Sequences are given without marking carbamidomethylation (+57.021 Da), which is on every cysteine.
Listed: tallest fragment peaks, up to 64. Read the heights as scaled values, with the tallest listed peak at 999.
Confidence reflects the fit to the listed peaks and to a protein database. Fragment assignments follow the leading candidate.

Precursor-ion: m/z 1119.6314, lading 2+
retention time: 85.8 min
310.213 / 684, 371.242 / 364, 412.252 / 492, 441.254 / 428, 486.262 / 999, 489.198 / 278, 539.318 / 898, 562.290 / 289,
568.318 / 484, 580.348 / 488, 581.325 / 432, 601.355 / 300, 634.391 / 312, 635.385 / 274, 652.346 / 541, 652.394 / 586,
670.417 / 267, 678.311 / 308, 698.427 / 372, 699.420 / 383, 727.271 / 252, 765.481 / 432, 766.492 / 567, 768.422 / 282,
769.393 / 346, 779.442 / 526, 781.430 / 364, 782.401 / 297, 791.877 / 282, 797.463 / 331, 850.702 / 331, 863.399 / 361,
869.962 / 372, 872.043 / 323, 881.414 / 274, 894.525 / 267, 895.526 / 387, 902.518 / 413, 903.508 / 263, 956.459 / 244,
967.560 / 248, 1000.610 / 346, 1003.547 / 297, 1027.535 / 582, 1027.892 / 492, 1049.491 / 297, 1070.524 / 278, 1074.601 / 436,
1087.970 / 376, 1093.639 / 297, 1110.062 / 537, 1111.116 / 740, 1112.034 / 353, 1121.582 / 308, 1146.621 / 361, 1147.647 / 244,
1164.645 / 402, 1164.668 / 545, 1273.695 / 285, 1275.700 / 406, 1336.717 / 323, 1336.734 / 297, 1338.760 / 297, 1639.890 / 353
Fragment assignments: y3 (371.24), y4 (486.26), y6 (698.43), y8 (902.52), y9 (1003.55), y10 (1074.60), y12 (1273.70), b6 (539.32), b7 (652.39), b8 (765.48), b9 (894.53), b11 (1093.64), b12 (1164.67), b14 (1336.73), b17 (1639.89), b7-H2O (634.39), b12-NH3 (1147.65), prec-NH3++ (1111.12)
Assignment: PGTALVLLEAQAATGFVIDPVR (confidence 99%)
Formula: C102H168N26O30
Protein: Epiplakin (EPPK1, P58107)
Species: Homo sapiens
Neutral mass: 2237.248 Da

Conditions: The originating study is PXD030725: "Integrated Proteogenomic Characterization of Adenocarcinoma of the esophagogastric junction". Species: Homo sapiens. Recorded for this sample: material: esophagogastric junction tissue. Digestion was done with trypsin. Which instrument? autoflex.